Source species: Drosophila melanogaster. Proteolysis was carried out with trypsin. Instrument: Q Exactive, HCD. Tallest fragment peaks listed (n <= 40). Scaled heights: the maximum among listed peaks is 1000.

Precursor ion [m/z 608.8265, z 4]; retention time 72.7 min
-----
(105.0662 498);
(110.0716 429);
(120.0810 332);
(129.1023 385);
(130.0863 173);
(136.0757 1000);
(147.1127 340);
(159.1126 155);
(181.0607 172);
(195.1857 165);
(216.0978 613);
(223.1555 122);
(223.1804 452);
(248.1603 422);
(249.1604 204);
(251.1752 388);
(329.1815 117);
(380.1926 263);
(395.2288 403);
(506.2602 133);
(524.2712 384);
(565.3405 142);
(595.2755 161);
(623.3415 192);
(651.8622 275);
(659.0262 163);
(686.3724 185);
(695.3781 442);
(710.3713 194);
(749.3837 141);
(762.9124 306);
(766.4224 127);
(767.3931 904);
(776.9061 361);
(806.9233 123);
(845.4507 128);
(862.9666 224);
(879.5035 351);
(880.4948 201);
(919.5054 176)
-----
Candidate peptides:
  SQLEHILLRPDSYIGSVEFTK (prob. 0.99)
Modifications: none
Calculated monoisotopic mass: 2431.2747 Da
Precursor mass error: +0.9 ppm
Cleavages seen: 15 of 20
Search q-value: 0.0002
Taxon: Drosophila melanogaster
Neutral mass: 2431.277 Da
Order not fixed by the main ion series: S1-Q2, L7-D11
Peak labels:
136.0757 imm. Y
767.3931 y7
216.0978 b2
695.3781 b12++
110.0716 imm. H
248.1603 y2
395.2288 y3
129.1023 y1-H2O
524.2712 y4
776.9061 b13++
147.1127 y1
120.0810 imm. F
651.8622 b11++
380.1926 int. LEH
862.9666 y15++
710.3713 y6
623.3415 y5
686.3724 b12-H2O++
919.5054 y16++
130.0863 y1-NH3
659.0262 y17+++
749.3837 y7-H2O
506.2602 y4-H2O
329.1815 b3